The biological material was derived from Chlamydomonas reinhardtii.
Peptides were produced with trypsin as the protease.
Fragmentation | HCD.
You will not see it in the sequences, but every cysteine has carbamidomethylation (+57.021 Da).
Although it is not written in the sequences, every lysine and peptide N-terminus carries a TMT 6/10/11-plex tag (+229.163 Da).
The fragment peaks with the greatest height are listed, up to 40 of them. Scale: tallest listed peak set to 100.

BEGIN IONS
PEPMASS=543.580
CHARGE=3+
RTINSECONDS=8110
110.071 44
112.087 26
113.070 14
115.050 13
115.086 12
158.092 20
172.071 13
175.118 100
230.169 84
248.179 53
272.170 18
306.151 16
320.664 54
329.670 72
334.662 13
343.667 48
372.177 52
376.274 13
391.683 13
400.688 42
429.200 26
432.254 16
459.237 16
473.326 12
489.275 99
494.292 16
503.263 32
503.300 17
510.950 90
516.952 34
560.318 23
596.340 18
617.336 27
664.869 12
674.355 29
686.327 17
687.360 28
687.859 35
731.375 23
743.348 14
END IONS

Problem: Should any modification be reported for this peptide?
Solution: Yes. Present: phosphorylation on S5.

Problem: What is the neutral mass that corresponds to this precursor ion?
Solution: Applying (m/z − 1.00728) × 3 yields 1627.718 Da.

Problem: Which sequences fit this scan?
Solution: ASDGS[+79.9663]GGGGGGAGSGLR
Certainty: 95%
Runners-up: nothing close

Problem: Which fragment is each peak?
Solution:
175.118	y1 +R
432.254	y4 +SGL
489.275	y5 +G
560.318	y6 +A
617.336	y7 +G
674.355	y8 +G
731.375	y9 +G
503.263	b3 +ASD
158.092	y1-17
686.327	b6-98
743.348	b7-98
172.071	internal GGG
112.087	immonium R-17
230.169	cleaved tag